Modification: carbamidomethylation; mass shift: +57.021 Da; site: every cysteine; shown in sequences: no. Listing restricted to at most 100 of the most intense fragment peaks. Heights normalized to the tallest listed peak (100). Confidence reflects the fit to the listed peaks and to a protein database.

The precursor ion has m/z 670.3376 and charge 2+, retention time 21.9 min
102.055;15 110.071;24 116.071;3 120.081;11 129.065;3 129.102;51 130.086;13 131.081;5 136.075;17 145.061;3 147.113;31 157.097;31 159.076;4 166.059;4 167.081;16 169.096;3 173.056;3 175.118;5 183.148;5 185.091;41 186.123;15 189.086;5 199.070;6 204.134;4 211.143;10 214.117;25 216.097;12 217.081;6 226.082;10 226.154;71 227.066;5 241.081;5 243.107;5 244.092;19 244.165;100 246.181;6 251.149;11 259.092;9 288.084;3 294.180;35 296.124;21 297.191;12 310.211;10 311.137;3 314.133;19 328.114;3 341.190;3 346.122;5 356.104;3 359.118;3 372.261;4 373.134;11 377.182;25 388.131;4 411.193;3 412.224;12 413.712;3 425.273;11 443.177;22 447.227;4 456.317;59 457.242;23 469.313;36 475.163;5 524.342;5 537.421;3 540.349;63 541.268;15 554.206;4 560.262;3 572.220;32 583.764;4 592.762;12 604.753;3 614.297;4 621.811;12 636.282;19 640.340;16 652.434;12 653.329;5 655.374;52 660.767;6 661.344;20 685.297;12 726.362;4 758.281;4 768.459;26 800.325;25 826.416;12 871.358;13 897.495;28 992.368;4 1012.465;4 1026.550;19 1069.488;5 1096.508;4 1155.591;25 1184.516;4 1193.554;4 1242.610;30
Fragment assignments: 102.055 imm E, 129.102 y1-H2O, 130.086 y1-NH3, 147.113 y1, 157.097 a2, 167.081 b2-H2O, 169.096 internal-AP, 185.091 b2, 189.086 internal-SE-CO, 199.070 internal-SE-H2O, 217.081 internal-SE, 226.154 y2-H2O, 241.081 internal-EE-H2O, 244.165 y2, 259.092 internal-EE, 296.124 b3-H2O, 297.191 internal-APK, 314.133 b3, 328.114 internal-SEE-H2O, 346.122 internal-SEE, 372.261 y3, 388.131 internal-EEE, 443.177 b4, 469.313 y4, 475.163 internal-SEEE, 540.349 y5, 554.206 b5-H2O, 572.220 b5, 621.811 y11++, 655.374 y6, 661.344 precursor-H2O++, 685.297 b6, 768.459 y7, 800.325 b7, 871.358 b8, 897.495 y8, 1026.550 y9, 1096.508 b10, 1155.591 y10, 1193.554 b11, 1242.610 y11
Call: PSEEEIDAPKPK, 99%
Mods: none | Formula: C58H94N14O22 | Monoisotopic mass: 1338.6667 Da | Precursor error: -4.5 ppm | Bond coverage: 11 of 11 | Residues whose order the peaks leave open: none

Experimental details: Biological source: Homo sapiens. Conditions of this sample: strain: K562; treatment: none (nuclear proteome); extract: nuclear extract, FASP digest; method: label-free, SAX fractionation; fraction: SAX pH 4. Fragmentation | HCD.